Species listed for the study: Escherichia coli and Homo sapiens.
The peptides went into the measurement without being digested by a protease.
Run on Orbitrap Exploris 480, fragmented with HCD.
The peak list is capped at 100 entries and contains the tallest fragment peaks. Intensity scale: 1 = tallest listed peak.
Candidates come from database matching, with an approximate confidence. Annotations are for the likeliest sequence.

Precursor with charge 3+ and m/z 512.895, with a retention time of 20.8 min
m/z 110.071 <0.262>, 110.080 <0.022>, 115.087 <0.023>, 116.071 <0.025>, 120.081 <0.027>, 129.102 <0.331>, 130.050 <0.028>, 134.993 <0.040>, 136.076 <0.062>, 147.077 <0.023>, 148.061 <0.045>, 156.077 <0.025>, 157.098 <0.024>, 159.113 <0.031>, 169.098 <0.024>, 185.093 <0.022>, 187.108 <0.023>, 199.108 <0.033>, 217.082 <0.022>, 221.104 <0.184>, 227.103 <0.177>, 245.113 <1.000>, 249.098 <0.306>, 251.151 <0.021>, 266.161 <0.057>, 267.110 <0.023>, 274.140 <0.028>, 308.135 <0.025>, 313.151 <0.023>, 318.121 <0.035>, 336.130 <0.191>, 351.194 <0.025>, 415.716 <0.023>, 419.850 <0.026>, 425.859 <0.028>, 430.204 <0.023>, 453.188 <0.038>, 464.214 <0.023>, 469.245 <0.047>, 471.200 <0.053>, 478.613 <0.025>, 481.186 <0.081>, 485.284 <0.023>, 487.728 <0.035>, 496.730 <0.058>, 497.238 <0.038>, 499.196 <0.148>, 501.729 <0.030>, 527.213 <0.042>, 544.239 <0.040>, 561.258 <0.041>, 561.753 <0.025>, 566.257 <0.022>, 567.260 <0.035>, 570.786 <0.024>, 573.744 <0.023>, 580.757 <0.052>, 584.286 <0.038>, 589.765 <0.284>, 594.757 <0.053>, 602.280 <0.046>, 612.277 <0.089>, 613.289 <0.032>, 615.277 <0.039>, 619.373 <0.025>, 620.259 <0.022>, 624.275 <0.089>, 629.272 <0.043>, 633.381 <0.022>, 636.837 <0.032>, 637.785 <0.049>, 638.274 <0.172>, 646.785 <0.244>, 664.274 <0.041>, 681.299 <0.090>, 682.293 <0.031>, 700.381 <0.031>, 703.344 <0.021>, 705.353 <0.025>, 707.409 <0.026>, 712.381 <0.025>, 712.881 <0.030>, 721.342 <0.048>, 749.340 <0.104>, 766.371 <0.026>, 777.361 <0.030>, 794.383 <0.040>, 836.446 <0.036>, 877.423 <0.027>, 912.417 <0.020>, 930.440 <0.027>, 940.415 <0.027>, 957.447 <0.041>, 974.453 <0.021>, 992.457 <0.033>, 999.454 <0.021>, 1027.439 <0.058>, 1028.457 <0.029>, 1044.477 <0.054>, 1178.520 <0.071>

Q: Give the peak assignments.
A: 110.071: immonium H; 130.050: y1-H2O; 136.076: immonium Y; 148.061: y1; 221.104: a2; 227.103: y2-H2O; 245.113: y2; 249.098: b2; 251.151: internal-LH; 266.161: internal-HK; 308.135: a3; 318.121: b3-H2O; 336.130: b3; 471.200: a4; 481.186: b4-H2O; 487.728: b8-H2O++; 496.730: b8++; 499.196: b4; 527.213: y5-H2O; 561.258: b9++; 580.757: b10-H2O++; 584.286: a5; 589.765: b10++; 612.277: b5; 637.785: b11-H2O++; 638.274: b11-NH3++; 646.785: b11++; 721.342: a6; 749.340: b6; 877.423: b7; 974.453: b8-H2O; 992.457: b8; 1178.520: b10

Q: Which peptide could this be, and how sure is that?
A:
* (pyro)-QHSYLHKDEGNPE (confidence 99%)